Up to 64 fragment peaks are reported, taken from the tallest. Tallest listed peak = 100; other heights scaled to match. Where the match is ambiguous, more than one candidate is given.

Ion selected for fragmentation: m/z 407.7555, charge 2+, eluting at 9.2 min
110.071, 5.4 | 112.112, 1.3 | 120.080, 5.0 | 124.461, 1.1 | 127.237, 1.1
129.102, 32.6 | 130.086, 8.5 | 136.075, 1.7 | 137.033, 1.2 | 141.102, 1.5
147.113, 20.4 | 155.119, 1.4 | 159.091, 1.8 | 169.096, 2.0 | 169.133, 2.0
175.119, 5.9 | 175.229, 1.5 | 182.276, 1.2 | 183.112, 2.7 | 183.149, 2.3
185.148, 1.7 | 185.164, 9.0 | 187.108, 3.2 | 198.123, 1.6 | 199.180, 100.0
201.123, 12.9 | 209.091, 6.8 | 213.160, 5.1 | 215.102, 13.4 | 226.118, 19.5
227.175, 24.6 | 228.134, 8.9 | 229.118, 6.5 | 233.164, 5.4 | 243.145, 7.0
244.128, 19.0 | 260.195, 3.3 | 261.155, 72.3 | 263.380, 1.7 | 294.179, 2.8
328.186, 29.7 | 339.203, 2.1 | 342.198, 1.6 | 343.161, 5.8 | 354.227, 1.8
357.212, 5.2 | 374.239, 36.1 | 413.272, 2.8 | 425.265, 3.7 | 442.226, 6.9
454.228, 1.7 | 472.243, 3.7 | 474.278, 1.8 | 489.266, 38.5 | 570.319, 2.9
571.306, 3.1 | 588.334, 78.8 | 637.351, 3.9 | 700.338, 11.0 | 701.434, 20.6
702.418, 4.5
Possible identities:
* LLVDINK - secure, 98%
Monoisotopic mass: 813.4960 Da | Precursor error: +0.5 ppm | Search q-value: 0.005 | Neutral mass: 813.496 Da | Order not fixed by the main ion series: none
Peak assignments: a2 at 199.180, y5 at 588.334, y2 at 261.155, y4 at 489.266, y3 at 374.239, y1-H2O at 129.102, internal-LVD at 328.186, b2 at 227.175, y1 at 147.113, y2-NH3 at 244.128, internal-VD at 215.102, internal-DI-CO at 201.123, internal-LV-CO at 185.164, internal-IN at 228.134, y1-NH3 at 130.086, y2-H2O at 243.145, internal-VDIN at 442.226, internal-DI at 229.118, internal-DIN at 343.161, y3-NH3 at 357.212, internal-LV at 213.160, y4-NH3 at 472.243, internal-VD-CO at 187.108, y5-NH3 at 571.306, y5-H2O at 570.319

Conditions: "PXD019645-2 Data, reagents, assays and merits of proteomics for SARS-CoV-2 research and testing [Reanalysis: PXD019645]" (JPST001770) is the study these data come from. The protein sample was treated with trypsin for digestion. Spectra from Orbitrap Fusion Lumos.